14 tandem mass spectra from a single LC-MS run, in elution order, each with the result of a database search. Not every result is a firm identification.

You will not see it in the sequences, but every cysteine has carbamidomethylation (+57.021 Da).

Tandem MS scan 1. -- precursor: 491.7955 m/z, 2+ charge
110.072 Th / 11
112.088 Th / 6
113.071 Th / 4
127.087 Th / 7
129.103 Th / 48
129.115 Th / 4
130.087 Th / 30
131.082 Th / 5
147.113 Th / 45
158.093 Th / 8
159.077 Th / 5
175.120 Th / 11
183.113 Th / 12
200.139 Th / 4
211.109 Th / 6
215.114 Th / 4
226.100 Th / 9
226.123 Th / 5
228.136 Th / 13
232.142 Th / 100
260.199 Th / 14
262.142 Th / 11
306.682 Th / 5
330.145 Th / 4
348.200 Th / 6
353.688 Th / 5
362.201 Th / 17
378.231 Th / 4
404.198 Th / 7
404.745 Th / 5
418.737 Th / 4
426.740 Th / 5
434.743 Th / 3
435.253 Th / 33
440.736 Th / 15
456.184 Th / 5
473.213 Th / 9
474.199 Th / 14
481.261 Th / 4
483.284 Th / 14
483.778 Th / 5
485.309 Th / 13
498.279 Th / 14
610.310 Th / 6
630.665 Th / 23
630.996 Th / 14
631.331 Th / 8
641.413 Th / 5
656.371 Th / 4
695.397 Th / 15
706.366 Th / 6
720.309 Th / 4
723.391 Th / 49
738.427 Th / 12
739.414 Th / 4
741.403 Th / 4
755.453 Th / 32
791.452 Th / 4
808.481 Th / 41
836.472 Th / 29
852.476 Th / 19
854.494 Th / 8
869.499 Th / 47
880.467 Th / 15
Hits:
#1 LNNRPQLK (prob. 90%)
Molecular formula: C42H75N15O12
Annotated peaks:
112.088: imm(R-NH3)
129.103: y1-H2O
129.115: imm(R)
130.087: y1-NH3
147.113: y1
200.139: a2
211.109: b2-NH3
228.136: b2
260.199: y2
353.688: b6-NH3(2+)
362.201: b6(2+)
378.231: y6(2+)
418.737: b7(2+)
426.740: y7-NH3(2+)
435.253: y7(2+)
483.284: prec-NH3(2+)
485.309: y4
498.279: b4
641.413: y5
695.397: a6
706.366: b6-NH3
723.391: b6
738.427: y6-NH3
755.453: y6
808.481: a7
836.472: b7
852.476: y7-NH3
869.499: y7

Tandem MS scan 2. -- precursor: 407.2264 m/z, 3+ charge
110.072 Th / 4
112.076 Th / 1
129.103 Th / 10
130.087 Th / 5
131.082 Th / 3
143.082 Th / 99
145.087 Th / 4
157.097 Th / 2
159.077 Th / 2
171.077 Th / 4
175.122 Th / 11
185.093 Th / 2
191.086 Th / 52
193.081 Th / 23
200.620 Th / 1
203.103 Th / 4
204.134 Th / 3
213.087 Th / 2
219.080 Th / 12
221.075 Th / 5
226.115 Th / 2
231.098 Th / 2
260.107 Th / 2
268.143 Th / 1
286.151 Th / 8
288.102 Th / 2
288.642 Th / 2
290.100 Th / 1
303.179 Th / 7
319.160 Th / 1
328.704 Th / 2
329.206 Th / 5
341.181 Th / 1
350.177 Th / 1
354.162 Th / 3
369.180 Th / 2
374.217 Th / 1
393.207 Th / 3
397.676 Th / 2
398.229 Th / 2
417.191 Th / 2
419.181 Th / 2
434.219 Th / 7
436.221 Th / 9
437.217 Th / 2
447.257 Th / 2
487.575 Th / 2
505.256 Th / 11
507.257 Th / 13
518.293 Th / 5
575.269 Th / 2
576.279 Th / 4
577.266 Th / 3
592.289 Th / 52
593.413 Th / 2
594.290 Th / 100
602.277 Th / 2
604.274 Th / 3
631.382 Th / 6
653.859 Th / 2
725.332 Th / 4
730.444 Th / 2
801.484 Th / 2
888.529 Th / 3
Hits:
#1 TTESAVIAKDGK (prob. 90%)
Molecular formula: C51H90N14O20
Annotated peaks:
129.103: y1-H2O
130.087: y1-NH3
185.093: b2-H2O
203.103: b2
204.134: y2
319.160: y3
419.181: b4
447.257: y4
518.293: y5
631.382: y6
730.444: y7
801.484: y8
888.529: y9

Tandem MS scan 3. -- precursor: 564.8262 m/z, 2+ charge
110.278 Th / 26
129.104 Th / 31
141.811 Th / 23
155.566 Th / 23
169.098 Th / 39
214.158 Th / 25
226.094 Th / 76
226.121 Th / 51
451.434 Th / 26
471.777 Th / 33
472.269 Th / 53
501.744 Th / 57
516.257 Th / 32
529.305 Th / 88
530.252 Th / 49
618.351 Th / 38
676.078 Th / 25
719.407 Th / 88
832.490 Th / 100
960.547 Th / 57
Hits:
#1 APQLTSDKIR (prob. 95%)
Molecular formula: C48H85N15O16
Annotated peaks:
169.098: b2
226.121: internal PQ
471.777: y8-H2O(2+)
472.269: y8-NH3(2+)
529.305: y9(2+)
719.407: y6
832.490: y7
960.547: y8

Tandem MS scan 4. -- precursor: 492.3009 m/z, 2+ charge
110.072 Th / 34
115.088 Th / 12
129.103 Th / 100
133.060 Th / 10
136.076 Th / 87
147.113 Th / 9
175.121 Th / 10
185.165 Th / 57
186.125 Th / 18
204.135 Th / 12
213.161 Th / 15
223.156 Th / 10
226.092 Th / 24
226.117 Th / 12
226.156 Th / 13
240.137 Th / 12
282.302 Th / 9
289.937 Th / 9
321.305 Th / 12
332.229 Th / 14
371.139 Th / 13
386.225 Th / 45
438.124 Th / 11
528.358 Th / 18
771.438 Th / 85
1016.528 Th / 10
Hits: unassigned

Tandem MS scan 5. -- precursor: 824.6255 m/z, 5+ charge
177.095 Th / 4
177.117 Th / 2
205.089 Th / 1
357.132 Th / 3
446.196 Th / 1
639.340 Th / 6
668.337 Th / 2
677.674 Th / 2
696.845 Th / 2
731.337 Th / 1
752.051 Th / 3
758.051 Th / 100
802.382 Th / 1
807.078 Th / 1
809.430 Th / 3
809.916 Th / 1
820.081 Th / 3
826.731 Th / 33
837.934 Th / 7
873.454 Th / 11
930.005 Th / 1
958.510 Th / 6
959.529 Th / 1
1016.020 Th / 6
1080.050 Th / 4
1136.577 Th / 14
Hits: unknown

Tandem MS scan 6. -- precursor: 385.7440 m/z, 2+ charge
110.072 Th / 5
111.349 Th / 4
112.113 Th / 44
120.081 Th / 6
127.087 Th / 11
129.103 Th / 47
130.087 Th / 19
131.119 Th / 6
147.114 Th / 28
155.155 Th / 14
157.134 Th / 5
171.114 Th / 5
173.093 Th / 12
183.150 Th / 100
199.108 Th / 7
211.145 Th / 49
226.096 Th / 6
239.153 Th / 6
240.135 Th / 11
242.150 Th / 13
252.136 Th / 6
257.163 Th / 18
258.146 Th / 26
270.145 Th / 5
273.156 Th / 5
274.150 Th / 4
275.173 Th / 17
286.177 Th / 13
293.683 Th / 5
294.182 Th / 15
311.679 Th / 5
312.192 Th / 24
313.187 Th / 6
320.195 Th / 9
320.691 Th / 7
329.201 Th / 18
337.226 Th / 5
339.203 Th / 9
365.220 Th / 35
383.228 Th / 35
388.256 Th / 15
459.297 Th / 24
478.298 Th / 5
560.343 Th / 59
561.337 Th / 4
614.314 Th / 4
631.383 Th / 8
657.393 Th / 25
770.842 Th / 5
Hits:
#1 LPATLQK (prob. 70%)
Annotated peaks:
129.103: y1-H2O
130.087: y1-NH3
147.114: y1
173.093: internal AT
183.150: a2
211.145: b2
242.150: internal LQ
252.136: internal PAT-H2O
257.163: y2-H2O
258.146: y2-NH3
270.145: internal PAT
275.173: y2
286.177: internal ATL
320.195: y6-H2O(2+)
320.691: y6-NH3(2+)
329.201: y6(2+)
365.220: b4-H2O
383.228: b4
388.256: y3
478.298: b5-H2O
560.343: y5
657.393: y6

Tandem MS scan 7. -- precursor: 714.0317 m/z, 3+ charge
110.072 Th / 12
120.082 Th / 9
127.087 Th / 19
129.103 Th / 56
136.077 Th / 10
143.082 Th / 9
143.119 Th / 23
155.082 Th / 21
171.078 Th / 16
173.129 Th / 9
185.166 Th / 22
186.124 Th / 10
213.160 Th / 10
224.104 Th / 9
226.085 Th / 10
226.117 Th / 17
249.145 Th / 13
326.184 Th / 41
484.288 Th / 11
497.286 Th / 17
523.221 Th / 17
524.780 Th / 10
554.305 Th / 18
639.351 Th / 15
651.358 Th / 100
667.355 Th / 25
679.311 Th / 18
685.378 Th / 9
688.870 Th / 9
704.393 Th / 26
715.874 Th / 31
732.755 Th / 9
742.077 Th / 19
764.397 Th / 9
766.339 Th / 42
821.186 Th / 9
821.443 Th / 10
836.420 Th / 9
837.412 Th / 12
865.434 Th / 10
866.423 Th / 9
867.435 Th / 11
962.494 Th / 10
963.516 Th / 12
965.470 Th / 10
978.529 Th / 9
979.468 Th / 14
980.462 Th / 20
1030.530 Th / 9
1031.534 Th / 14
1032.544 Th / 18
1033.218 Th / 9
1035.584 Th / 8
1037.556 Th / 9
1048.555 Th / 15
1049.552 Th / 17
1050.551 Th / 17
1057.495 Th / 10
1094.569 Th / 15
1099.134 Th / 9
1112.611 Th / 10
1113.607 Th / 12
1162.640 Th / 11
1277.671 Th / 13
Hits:
#1 VLDRPGPPESINVSGVTCDK (prob. 90%)
Molecular formula: C90H150N26O32S
Annotated peaks:
129.103: y1-H2O
185.166: a2
213.160: b2
484.288: b4
523.221: y4
524.780: b10(2+)
679.311: y6
766.339: y7
979.468: y9
1030.530: b10-H2O
1031.534: b10-NH3
1048.555: b10
1049.552: b10 13C
1050.551: b10 13C2

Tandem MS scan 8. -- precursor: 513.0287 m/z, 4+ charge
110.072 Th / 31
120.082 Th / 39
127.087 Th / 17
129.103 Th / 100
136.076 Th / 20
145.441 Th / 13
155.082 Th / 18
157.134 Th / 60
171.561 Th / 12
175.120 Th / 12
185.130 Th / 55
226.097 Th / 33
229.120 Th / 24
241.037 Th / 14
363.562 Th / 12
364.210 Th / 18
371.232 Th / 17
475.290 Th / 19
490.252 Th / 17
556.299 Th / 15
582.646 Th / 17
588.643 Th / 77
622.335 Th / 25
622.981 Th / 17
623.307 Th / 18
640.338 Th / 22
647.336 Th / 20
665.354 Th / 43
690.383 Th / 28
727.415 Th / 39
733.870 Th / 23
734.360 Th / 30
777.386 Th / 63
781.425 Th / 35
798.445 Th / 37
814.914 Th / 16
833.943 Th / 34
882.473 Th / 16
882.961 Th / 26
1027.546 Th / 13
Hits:
#1 LATPLSHTVAELQRDNQR (prob. 90%)
Molecular formula: C86H145N29O29
Annotated peaks:
110.072: imm(H)
157.134: a2
175.120: y1
185.130: b2
556.299: y14(3+)
588.643: y15(3+)
622.335: y16(3+)
665.354: y11(2+)
733.870: y12(2+)
777.386: y13(2+)
833.943: y14(2+)
882.473: y15(2+)

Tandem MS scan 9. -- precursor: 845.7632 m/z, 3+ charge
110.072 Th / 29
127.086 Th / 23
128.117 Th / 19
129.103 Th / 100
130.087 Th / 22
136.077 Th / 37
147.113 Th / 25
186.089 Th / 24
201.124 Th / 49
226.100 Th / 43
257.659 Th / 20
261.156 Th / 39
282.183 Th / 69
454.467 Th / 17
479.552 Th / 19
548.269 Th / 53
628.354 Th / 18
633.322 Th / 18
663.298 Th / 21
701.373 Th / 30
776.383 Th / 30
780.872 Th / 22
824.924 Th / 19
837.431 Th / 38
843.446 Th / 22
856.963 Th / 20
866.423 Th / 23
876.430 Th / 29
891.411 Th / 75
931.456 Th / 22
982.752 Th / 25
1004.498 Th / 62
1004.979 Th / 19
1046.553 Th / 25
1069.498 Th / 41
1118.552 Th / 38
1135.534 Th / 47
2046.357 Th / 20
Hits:
#1 LSVVEQEKIDKMMIDLDGTENK (prob. 90%)
Molecular formula: C107H183N27O39S2
Annotated peaks:
129.103: y1-H2O
130.087: y1-NH3
147.113: y1
201.124: b2
261.156: y2
282.183: b3-H2O
548.269: y5
663.298: y6
776.383: y7
891.411: y8
931.456: y16-H2O(2+)
1004.498: y9
1118.552: y19(2+)
1135.534: y10

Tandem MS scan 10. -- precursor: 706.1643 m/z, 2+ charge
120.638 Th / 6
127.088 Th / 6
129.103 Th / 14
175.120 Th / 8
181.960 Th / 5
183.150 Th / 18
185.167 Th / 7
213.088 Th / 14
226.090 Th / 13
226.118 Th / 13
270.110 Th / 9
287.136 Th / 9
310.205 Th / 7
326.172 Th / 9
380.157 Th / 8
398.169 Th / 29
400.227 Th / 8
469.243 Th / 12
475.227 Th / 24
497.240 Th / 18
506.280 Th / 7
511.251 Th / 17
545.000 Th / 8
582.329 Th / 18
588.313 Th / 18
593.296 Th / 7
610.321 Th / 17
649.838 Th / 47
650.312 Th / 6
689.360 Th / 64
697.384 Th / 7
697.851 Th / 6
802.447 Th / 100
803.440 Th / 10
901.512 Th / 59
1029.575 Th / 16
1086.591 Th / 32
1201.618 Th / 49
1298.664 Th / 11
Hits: unidentified

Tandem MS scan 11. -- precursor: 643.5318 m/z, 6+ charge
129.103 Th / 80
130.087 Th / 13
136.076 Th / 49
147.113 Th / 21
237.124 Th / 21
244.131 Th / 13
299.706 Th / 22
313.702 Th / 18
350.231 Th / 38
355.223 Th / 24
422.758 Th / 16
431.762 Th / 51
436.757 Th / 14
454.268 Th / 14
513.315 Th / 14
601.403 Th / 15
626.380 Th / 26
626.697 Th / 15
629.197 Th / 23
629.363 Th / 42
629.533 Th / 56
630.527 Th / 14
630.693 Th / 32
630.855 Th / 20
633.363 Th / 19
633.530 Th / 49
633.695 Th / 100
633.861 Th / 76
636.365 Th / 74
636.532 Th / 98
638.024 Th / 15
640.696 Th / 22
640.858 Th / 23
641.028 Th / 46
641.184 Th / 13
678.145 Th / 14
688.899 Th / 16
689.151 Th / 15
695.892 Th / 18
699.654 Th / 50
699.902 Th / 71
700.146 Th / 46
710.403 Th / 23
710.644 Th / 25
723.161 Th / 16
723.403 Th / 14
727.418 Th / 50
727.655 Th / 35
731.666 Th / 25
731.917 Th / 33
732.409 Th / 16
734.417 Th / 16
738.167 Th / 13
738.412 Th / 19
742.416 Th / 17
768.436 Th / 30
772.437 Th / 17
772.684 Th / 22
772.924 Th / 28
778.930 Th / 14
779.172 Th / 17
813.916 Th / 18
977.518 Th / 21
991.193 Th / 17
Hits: no confident match

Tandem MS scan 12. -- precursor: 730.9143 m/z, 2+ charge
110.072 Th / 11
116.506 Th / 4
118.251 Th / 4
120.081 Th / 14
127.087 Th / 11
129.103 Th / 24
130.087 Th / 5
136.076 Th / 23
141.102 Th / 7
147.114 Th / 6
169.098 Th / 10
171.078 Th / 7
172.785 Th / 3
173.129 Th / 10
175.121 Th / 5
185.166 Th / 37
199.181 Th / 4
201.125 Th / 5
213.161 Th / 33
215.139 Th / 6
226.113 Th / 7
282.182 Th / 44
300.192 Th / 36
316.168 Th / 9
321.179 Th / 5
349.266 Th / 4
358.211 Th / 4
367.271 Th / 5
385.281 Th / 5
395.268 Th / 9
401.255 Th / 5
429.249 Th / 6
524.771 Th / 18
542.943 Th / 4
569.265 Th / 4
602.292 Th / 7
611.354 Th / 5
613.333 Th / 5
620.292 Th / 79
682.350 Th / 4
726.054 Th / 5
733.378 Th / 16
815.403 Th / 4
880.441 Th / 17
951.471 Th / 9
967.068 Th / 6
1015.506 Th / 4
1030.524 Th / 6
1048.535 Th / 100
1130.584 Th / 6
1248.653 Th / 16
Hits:
#1 LVSLPAFLPSDSSK (prob. 90%)
Molecular formula: C67H109N15O21
Annotated peaks:
120.081: imm(F)
129.103: y1-H2O
130.087: y1-NH3
141.102: internal PA-CO
147.114: y1
169.098: internal PA
173.129: internal SL-CO
185.166: a2
201.125: internal SL
213.161: b2
282.182: b3-H2O
300.192: b3
316.168: internal PAF
321.179: y3
395.268: b4-H2O
429.249: internal LPAF
524.771: y10(2+)
613.333: internal PAFLPS
620.292: y6
733.378: y7
880.441: y8
951.471: y9
1030.524: y10-H2O
1048.535: y10
1248.653: y12

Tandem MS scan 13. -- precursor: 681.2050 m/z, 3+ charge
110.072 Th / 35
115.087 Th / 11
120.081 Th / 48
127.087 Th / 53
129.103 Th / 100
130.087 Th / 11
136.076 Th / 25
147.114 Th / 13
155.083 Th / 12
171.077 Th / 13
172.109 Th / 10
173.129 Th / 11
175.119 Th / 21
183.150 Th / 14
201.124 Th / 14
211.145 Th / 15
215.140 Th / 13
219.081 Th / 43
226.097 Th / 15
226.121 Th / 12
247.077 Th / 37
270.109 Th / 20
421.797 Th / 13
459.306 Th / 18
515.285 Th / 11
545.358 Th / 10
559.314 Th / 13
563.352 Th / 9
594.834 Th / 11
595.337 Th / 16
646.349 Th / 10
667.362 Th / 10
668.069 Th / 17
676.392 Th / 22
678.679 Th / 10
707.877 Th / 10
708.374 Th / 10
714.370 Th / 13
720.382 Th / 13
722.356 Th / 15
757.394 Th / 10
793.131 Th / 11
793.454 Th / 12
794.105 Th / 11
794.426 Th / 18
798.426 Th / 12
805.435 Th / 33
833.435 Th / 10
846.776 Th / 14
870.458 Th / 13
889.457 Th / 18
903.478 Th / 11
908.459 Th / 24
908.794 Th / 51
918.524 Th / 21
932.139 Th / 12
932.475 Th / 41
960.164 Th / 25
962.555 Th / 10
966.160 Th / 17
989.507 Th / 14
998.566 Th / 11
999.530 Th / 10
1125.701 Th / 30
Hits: unassigned

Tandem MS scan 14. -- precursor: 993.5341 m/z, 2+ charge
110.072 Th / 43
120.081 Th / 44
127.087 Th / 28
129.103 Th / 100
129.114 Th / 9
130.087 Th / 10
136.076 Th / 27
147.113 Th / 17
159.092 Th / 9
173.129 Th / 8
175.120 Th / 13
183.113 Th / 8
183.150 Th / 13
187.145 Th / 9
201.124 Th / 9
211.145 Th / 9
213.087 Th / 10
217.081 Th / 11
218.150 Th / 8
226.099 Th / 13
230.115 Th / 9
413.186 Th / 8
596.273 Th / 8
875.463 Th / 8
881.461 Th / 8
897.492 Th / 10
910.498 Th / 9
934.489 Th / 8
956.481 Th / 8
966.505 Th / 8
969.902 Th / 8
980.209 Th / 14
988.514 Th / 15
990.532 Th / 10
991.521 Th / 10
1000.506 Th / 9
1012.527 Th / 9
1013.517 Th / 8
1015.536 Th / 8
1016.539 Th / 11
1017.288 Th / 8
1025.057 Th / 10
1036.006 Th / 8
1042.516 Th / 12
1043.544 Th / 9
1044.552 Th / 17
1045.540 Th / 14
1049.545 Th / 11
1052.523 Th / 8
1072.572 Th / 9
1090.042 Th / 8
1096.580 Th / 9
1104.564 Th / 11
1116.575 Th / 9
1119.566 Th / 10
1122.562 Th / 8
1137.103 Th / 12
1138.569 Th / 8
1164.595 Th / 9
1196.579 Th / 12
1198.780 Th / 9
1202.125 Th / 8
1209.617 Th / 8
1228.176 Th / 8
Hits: not identified

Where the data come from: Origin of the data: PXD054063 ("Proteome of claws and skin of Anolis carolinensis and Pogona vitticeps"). Species in the dataset: Anolis carolinensis and Pogona vitticeps. Tissue lysed in urea/thiourea/CHAPSO/DTT at 70 °C, homogenized, reduced, alkylated, SP3 bead cleanup, trypsin/LysC digestion, SPE; nano-LC Ultimate 3000 with Orbitrap Exploris 480 and FAIMS. Recorded for this sample: material: back skin. The enzyme used for digestion was trypsin. Setup: Orbitrap Exploris 480, HCD.